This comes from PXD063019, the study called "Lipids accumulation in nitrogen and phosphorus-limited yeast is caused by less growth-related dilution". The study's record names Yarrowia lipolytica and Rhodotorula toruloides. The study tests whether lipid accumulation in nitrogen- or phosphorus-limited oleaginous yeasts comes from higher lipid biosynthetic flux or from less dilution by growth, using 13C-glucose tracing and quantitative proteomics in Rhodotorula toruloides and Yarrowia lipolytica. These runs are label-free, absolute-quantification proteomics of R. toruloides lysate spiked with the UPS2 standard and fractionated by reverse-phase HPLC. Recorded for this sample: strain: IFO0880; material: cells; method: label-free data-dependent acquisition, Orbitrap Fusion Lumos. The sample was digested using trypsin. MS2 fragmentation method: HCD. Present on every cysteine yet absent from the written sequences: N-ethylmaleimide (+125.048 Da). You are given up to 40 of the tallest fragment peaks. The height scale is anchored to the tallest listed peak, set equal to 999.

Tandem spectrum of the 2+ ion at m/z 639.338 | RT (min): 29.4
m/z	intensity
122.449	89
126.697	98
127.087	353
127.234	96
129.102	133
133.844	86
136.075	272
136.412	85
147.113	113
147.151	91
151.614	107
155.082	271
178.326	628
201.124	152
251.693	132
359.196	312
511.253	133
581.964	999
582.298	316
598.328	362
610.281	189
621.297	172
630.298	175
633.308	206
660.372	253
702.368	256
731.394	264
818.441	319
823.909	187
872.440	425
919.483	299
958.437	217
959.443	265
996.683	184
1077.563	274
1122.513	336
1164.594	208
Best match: ISSATSASTISPR (confidence 99%)
Modified residues: none
Molecular formula: C52H92N16O21
Calculated mass: 1276.6623 Da
Intensity explained: 20%
Measured neutral mass: 1276.661 Da
Peak annotations: 201.12 b2, 359.20 b4, 660.37 y6, 818.44 y8, 919.48 b10, 1077.56 y11, 1164.59 y12